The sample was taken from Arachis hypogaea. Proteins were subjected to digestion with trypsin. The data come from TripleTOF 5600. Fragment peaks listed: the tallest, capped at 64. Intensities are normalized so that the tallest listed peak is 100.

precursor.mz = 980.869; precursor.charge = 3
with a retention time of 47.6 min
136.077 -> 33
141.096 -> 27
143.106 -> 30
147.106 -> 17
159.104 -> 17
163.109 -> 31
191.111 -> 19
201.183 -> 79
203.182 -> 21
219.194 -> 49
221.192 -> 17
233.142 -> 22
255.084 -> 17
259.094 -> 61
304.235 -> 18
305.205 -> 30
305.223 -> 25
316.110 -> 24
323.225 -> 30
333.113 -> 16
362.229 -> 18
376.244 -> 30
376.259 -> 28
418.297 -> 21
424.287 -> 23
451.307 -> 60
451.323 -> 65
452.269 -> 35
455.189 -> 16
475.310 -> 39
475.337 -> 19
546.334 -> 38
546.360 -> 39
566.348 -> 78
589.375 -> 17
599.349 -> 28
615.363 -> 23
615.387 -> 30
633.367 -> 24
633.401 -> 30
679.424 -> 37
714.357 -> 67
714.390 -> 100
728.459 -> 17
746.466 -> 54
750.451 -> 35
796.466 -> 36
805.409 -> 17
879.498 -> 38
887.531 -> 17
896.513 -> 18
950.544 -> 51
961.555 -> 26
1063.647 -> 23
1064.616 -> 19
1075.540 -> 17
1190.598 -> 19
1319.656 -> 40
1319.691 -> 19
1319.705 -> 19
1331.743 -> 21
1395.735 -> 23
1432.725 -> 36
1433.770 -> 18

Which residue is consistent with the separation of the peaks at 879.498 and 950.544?
The gap is 71.046, which matches alanine (A), residue mass 71.037.

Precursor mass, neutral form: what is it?
2939.585 Da. Working: subtract the proton mass 1.00728 from the m/z, then multiply by 3.

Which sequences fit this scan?
1) [iTRAQ8plex]-AVASISAGNDELIGQM[Oxidation]IAEAIDK[iTRAQ8plex]: 0.99

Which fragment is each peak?
566.348: y2 | 451.323: y1 | 746.466: b5 | 950.544: y6 | 475.310: b2 | 546.360: b3 | 879.498: y5 | 679.424: y3 | 1432.725: b12 | 750.451: y4 | 615.387: b4-H2O | 376.244: b1 | 961.555: b8 | 1395.735: y10 | 1063.647: y7 | 1331.743: y10-CH4SO | 1319.691: b11 | 728.459: b5-H2O

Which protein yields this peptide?
RuBisCO large subunit-binding protein subunit alpha (Ahy_A03g016918, A0A445E4X3), residues 262 to 284; the same sequence is also encoded elsewhere (other genes: 1).

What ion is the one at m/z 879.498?
The peak at m/z 879.498 comes from y5, that is, the last 5 residues (EAIDK), charge 1+.